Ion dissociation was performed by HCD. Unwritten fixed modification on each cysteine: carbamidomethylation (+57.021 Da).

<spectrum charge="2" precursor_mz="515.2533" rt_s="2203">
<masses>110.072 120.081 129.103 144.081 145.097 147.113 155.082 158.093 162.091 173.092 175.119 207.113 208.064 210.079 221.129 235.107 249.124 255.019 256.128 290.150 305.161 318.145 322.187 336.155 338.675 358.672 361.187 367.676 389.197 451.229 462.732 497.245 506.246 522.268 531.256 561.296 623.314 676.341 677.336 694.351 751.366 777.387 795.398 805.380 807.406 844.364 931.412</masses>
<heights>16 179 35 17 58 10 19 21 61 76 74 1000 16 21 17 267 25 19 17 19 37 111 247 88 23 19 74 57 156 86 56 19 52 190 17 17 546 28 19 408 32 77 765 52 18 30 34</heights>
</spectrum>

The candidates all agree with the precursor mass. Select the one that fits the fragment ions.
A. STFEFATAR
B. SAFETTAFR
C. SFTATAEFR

Option C, SFTATAEFR. Looking at matched b and y ions, we get 3 for A, 2 for B and 9 for C.

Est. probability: 0.99
Annotated peaks:
* 175.119 = y1 +R
* 322.187 = y2 +F
* 451.229 = y3 +E
* 522.268 = y4 +A
* 623.314 = y5 +T
* 694.351 = y6 +A
* 795.398 = y7 +T
* 235.107 = b2 +SF
* 336.155 = b3 +T
* 158.093 = y1-NH3
* 305.161 = y2-NH3
* 676.341 = y6-H2O
* 338.675 = y6-H2O++
* 777.387 = y7-H2O
* 389.197 = y7-H2O++
* 462.732 = y8-H2O++
* 318.145 = b3-H2O
* 207.113 = a2
* 506.246 = precursor-H2O++
* 145.097 = int TA-CO
* 155.082 = int TA-H2O
* 173.092 = int TA
* 221.129 = int FT-CO
* 249.124 = int FT
* 120.081 = F immonium